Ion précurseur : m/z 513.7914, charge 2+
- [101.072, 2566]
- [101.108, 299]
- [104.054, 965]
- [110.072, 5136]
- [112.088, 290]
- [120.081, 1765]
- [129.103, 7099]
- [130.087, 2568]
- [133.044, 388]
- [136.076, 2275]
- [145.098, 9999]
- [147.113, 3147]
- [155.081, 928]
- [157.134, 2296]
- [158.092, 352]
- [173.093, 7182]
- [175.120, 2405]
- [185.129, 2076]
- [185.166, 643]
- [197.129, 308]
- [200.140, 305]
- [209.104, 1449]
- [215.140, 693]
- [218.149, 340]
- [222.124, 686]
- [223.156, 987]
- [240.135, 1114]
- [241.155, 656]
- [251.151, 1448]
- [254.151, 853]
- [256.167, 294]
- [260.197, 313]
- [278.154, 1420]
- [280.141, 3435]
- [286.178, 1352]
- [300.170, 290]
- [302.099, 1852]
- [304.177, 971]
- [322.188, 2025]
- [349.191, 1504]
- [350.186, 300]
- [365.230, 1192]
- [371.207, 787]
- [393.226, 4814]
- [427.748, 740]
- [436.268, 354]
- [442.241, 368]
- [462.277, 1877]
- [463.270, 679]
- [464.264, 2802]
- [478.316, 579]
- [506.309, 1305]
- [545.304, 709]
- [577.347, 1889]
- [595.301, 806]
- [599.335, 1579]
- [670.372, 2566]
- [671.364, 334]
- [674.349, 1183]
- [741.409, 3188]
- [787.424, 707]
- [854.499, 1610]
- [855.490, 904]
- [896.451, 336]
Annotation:
y1 +K	147.113
y2 +M	278.154
y3 +A	349.191
y4 +I	462.277
y5 +H	599.335
y5++	300.170
y6 +A	670.372
y7 +A	741.409
y7++	371.207
y8 +L	854.499
y8++	427.748
y9++ +A	463.270
b2 +TA	173.093
b3 +L	286.178
y1-H2O	129.103
y1-NH3	130.087
b2-H2O	155.081
a2	145.098
internal AL-CO	157.134
internal AL	185.129
internal AH	209.104
internal HI-CO	223.156
internal HI	251.151
internal ALA	256.167
internal AAH	280.141
internal AHI	322.188
internal LAAH	393.226
immonium K	101.108
immonium M	104.054
immonium H	110.072
Rank 1: TALAAHIAMK
Match confidence: 0.99
Modifications: none | Monoisotopic mass: 1025.5692 Da | Error: -0.9 ppm | Matched intensity: 69% | Bonds covered: 9 of 9 | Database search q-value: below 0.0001 | Protein match: Vesicular-fusion protein SEC18 (NCU03387, Q1K5G2) | Precursor neutral mass: 1025.568 Da

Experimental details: Sample organism: Neurospora crassa. The sample was digested using trypsin. The experiment used Q Exactive as its mass spectrometer.